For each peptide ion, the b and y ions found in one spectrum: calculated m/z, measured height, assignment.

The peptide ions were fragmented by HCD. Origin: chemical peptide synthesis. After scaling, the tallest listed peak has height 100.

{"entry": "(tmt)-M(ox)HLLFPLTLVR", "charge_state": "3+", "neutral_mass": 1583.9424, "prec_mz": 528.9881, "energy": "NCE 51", "mzs": [175.119,257.636,274.187,301.205,377.206,387.271,488.319,514.265,536.350,601.403,627.349,698.456,845.524,958.608], "intensities": [41,29,8,2,60,7,23,100,2,18,9,24,4,2], "assignment": ["y1","b2++","y2","y5++","b1","y3","y4","b2","y9++","y5","b3","y6","y7","y8"]}

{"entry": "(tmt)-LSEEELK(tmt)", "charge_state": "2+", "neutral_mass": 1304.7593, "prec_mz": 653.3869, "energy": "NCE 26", "mzs": [343.254,376.276,430.286,489.360,559.329,618.402,688.371,747.445,817.414,876.488,930.498,963.520], "intensities": [92,54,23,61,44,44,39,48,57,24,31,100], "assignment": ["b1","y1","b2","y2","b3","y3","b4","y4","b5","y5","b6","y6"]}

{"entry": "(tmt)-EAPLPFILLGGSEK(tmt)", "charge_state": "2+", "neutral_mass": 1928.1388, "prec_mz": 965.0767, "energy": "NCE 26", "mzs": [359.213,376.276,430.250,505.318,527.303,592.350,640.387,645.387,649.372,706.393,750.455,785.974,819.477,884.508,932.561,997.592,1045.646,1110.676,1223.760,1280.782,1289.767,1337.803,1424.835,1499.903,1570.941], "intensities": [37,24,100,9,9,7,86,10,14,42,8,15,25,12,31,21,14,19,20,5,70,3,3,56,15], "assignment": ["b1","y1","b2","y2","b3","y3","b4","y10++","y4","y5","y12++","y13++","y6","b6","y7","b7","y8","b8","b9","b10","y10","b11","b12","y12","y13"]}

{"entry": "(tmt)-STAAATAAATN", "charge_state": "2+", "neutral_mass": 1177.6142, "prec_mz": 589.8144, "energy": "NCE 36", "mzs": [133.061,234.108,305.146,317.202,418.250,489.287,560.324,631.361,732.409,803.446,874.483,945.520], "intensities": [67,83,8,6,11,31,67,100,86,92,92,28], "assignment": ["y1","y2","y3","b1","b2","b3","b4","b5","b6","b7","b8","b9"]}

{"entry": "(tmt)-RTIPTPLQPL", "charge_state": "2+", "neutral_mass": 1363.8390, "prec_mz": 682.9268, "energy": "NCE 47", "mzs": [132.102,229.155,386.271,399.755,448.282,470.297,487.319,504.824,600.403,697.456,798.503,895.556,1008.640], "intensities": [10,100,28,18,16,44,10,5,13,2,8,2,3], "assignment": ["y1","y2","b1","b5++","b6++","y4","b2","b7++","b3","b4","b5","b6","b7"]}

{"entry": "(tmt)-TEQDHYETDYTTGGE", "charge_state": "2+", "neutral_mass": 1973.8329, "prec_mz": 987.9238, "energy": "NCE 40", "mzs": [148.060,205.082,262.103,331.218,363.151,460.260,464.199,566.759,588.319,617.283,674.796,703.346,756.328,840.405,1003.468,1132.511,1348.585], "intensities": [10,10,5,6,4,13,2,37,12,7,39,100,1,34,5,3,3], "assignment": ["y1","y2","y3","b1","y4","b2","y5","b7++","b3","b8++","b9++","b4","b10++","b5","b6","b7","b9"]}

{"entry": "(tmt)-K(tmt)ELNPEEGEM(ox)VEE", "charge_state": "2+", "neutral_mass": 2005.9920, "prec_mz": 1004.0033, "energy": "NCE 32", "mzs": [277.103,523.207,585.350,587.428,649.871,678.382,716.471,742.904,816.421,829.555,865.955,930.477,943.598,1040.651,1064.409,1169.693,1298.736,1355.757,1484.800], "intensities": [2,3,25,9,36,18,11,100,57,10,14,11,46,1,4,10,8,4,5], "assignment": ["y2","y4","b6++","b1","b7++","b8++","b2","b9++","b10++","b3","b11++","b12++","b4","b5","y9","b6","b7","b8","b9"]}

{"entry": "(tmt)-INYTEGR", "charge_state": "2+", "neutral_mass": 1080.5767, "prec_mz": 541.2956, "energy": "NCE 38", "mzs": [175.119,232.140,343.254,361.183,457.297,462.231,620.361,625.294,721.408,739.337,850.451,907.472], "intensities": [33,100,26,4,34,6,20,7,16,20,20,9], "assignment": ["y1","y2","b1","y3","b2","y4","b3","y5","b4","y6","b5","b6"]}

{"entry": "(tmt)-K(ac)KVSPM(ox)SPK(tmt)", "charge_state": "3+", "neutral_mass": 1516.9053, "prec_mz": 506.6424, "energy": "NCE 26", "mzs": [237.168,264.689,280.684,314.223,357.739,376.276,402.728,406.266,446.244,473.328,479.783,495.778,523.299,528.371,560.361,571.826,627.439,707.396,714.471,804.449,891.481], "intensities": [8,4,2,9,23,11,100,6,22,35,19,2,20,10,24,2,14,4,43,22,3], "assignment": ["y2++","b2++","y3++","b3++","b4++","y1","y5++","b5++","y6++","y2","b6++","y7++","b7++","b2","y3","b8++","b3","y4","b4","y5","y6"]}

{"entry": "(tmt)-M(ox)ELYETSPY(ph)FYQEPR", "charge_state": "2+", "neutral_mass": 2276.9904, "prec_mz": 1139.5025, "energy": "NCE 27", "mzs": [175.119,272.172,377.206,401.214,506.248,529.273,619.332,692.336,782.396,839.405,911.438,1012.486,1082.434,1099.518,1179.487,1266.519,1367.567,1496.609,1659.673,1749.732,1772.757,1877.791,1901.799], "intensities": [6,93,13,17,17,8,20,8,15,5,17,16,3,100,38,18,19,7,13,3,5,3,2], "assignment": ["y1","y2","b1","y3","b2","y4","b3","y5","b4","y6","b5","b6","y7","b7","y8","y9","y10","y11","y12","b11","y13","b12","y14"]}

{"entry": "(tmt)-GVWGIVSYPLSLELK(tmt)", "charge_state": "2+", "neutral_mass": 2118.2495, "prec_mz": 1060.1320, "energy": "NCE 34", "mzs": [287.192,376.276,386.260,489.360,514.831,572.339,618.402,629.361,731.486,742.445,818.518,841.513,928.545,931.603,1028.655,1091.609,1188.661,1191.719,1278.751,1301.745,1377.819,1388.778,1490.903,1501.862,1547.925,1630.904,1734.004,1743.988,1833.072], "intensities": [25,55,66,49,2,35,29,66,16,78,24,59,48,5,100,32,2,21,37,6,27,5,5,3,15,7,11,3,1], "assignment": ["b1","y1","b2","y2","y7++","b3","y3","b4","y4","b5","y5","b6","b7","y6","y7","b8","b9","y8","y9","b10","y10","b11","y11","b12","y12","b13","y13","b14","y14"]}

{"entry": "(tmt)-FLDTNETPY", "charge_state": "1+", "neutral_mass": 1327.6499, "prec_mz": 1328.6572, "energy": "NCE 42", "mzs": [279.134,377.239,490.323,605.350,706.397,820.440,949.483], "intensities": [10,78,24,100,16,21,6], "assignment": ["y2","b1","b2","b3","b4","b5","b6"]}